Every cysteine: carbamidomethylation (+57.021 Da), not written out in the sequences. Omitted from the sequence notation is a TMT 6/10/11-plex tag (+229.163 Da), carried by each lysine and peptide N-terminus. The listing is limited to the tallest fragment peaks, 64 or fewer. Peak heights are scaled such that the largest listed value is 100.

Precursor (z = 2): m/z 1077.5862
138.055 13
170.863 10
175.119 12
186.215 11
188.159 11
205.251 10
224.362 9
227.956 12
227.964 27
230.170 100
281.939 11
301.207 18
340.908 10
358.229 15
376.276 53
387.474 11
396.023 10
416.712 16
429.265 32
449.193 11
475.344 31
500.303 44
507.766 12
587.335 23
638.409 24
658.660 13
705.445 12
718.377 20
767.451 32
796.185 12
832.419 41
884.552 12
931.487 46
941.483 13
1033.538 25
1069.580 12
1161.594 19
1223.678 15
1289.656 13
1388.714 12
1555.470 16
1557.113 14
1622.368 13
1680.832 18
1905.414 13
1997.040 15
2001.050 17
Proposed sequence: AGAASMNVTQQVEYVK
Match confidence: 0.99
Alternatives: nothing close
Molecular formula: C88[13C]8H158N22[15N]2O29S; Precursor error: +1.0 ppm; Bonds covered: 12 of 15; From protein: ATP-dependent RNA helicase abstrakt (abs, Q9V3C0); Measured neutral mass: 2153.158 Da; Residues whose order the peaks leave open: T9-V12
Peaks accounted for: 230.170 -> intact tag, 301.207 -> b1, 358.229 -> b2, 376.276 -> y1, 429.265 -> b3, 475.344 -> y2, 500.303 -> b4, 587.335 -> b5, 638.409 -> y3, 718.377 -> b6, 767.451 -> y4, 832.419 -> b7, 931.487 -> b8, 1223.678 -> y8

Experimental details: The sample comes from Drosophila melanogaster. Conditions of this sample: material: embryos; time: 18-24 h after egg laying; extract: anti-HA immunoprecipitation; mixed conditions: BRWD3-HA IP and Oregon-R control IP, 3 replicates each. The protease here was trypsin. Instrument: Orbitrap Fusion, HCD.